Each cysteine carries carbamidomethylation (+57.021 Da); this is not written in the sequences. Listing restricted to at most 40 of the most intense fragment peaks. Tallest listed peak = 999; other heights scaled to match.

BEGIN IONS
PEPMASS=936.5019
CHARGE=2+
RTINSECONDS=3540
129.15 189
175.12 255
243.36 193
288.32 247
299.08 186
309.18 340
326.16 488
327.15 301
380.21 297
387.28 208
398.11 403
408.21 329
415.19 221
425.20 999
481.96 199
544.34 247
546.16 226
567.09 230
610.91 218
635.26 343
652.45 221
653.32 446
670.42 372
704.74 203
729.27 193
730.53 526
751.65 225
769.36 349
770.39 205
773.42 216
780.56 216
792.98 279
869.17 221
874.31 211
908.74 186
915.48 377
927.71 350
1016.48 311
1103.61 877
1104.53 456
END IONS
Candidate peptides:
1. GNATVGGLVSTNAGGTQVLR (confidence 90%)
Mods: none
Formula: C77H134N26O28
Precursor error: +1.7 ppm
Share of listed intensity explained: 57%
Neutral mass: 1870.989 Da
Residues whose order the peaks leave open: G1-A3, T4-L8, N12-A13, G14-Q17
Fragment assignments:
y1	175.12
b3	243.36
y2	288.32
b4-18	326.16
y3	387.28
a5	415.19
b5-18	425.20
b8-18	652.45
b8-17	653.32
b8	670.42
y7	730.53
b9	769.36
b9 isotope	770.39
y9	915.48
prec-18^2+	927.71
y10	1016.48
y11	1103.61
y11 isotope	1104.53

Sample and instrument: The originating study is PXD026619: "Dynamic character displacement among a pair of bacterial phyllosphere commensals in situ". The study covers Rhizobium sp. Leaf68 and Sphingomonas sp. Leaf257. The proteins underwent trypsin digestion. MS instrument: Orbitrap Fusion | fragmentation: HCD. MS2 resolution: low (0.5 m/z tolerance).